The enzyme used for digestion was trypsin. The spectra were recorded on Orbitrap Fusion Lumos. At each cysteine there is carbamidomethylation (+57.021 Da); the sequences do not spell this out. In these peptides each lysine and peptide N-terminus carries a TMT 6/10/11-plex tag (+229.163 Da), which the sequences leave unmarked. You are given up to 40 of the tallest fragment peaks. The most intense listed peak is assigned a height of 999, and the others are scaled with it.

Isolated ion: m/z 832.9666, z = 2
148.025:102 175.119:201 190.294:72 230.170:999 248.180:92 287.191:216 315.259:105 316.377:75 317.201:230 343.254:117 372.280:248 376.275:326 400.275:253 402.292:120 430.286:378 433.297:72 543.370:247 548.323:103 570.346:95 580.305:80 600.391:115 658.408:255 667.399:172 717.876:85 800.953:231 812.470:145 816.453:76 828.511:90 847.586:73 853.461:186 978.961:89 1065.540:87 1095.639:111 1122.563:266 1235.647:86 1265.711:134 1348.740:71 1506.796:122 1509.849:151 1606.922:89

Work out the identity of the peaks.
230.170 intact tag, 317.201 b1, 376.275 y1, 402.292 a2, 430.286 b2, 543.370 b3, 600.391 b4, 667.399 y3, 812.470 b6, 853.461 y5, 1065.540 y7, 1122.563 y8, 1235.647 y9, 1348.740 y10

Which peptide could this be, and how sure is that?
SLIGPDGEQYK
Certainty: 0.99

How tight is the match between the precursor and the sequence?
The m/z calculates to 832.9666, so the error is 0.0 ppm.

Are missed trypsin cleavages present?
Zero missed sites.

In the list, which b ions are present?
b1, b2, b3, b4 and b6.

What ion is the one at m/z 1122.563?
The identity of the m/z 1122.563 peak is y8: the last 8 residues (GPDGEQYK), charge 1+.